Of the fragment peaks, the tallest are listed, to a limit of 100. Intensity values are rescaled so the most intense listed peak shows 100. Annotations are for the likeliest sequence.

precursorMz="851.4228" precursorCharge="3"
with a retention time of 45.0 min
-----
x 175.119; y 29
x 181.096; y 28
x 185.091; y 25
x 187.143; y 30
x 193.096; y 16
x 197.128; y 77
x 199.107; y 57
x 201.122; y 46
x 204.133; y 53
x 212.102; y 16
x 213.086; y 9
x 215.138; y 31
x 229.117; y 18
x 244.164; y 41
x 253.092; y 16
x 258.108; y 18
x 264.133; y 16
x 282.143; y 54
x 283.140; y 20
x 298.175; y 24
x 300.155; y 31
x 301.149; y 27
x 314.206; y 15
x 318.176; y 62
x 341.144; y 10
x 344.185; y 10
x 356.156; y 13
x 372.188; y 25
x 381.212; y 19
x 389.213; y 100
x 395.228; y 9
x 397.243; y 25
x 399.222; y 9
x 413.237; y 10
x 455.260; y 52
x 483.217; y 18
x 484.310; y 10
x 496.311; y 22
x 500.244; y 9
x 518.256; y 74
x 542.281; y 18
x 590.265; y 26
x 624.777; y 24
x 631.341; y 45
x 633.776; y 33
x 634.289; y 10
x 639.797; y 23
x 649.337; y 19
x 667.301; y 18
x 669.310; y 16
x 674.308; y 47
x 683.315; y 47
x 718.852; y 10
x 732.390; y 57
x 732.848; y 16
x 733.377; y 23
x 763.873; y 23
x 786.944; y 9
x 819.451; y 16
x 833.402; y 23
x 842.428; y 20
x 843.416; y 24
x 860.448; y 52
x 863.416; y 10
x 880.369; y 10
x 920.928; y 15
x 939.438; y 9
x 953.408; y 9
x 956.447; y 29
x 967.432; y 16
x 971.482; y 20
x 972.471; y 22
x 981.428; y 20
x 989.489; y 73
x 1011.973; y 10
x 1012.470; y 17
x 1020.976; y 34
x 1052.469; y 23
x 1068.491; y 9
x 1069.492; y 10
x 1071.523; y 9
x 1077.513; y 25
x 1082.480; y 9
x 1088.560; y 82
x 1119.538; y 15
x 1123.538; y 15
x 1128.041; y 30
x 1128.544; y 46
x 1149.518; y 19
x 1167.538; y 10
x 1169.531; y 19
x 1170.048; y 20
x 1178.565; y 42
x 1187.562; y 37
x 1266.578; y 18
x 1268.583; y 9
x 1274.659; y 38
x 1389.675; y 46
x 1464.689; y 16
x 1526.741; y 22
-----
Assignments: 204.133 (y2), 318.176 (y3), 389.213 (y4), 518.256 (y5), 631.341 (y6), 732.390 (y7), 860.448 (y8), 989.489 (y9), 1088.560 (y10), 1274.659 (y12), 1389.675 (y13), 1526.741 (y14), 763.873 (y14²⁺), 920.928 (y17²⁺), 956.447 (y18²⁺), 1020.976 (y19²⁺), 1077.513 (y20²⁺), 1128.041 (y21²⁺), 1178.565 (y22²⁺), 197.128 (b2), 298.175 (b3), 399.222 (b4), 639.797 (b12²⁺), 683.315 (b13²⁺), 1464.689 (b14), 732.848 (b14²⁺), 301.149 (y3-NH3), 372.188 (y4-NH3), 500.244 (y5-H2O), 842.428 (y8-H2O), 843.416 (y8-NH3), 971.482 (y9-H2O), 972.471 (y9-NH3), 1071.523 (y10-NH3), 1011.973 (y19-H2O²⁺), 1012.470 (y19-NH3²⁺), 1119.538 (y21-NH3²⁺), 1170.048 (y22-NH3²⁺), 381.212 (b4-H2O), 674.308 (b13-H2O²⁺), 181.096 (int(PT-H2O)), 187.143 (int(TL-CO)), 199.107 (int(PT)), 201.122 (int(VE-CO)), 215.138 (int(TL)), 229.117 (int(VE)), 253.092 (int(HD)), 258.108 (int(EQ)), 282.143 (int(PTT-H2O)), 300.155 (int(PTT)), 413.237 (int(PTTL)), 542.281 (int(PTTLE)), 1128.544 (y21²⁺ 13C)
Match: VPTTLEANAEHDSVVEQTLEANGK
Posterior probability: 99%
Other candidates: nothing close
Explained intensity: 68%; Bonds covered: 19 of 23; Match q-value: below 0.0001; Protein: diaminopimelate epimerase (PTTT1_LOCUS53138, A0A8J9XAB5); Protein's organism: Phaeodactylum tricornutum; Precursor neutral mass: 2551.247 Da; Order taken from the database: V1-P2, N8-E10, G23-K24

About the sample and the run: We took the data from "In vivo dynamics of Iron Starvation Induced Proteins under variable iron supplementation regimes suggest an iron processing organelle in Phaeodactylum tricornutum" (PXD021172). Sample species: Phaeodactylum tricornutum. Sample conditions: material: cells. For digestion, trypsin was used. The mass spectrometer was Q Exactive Plus.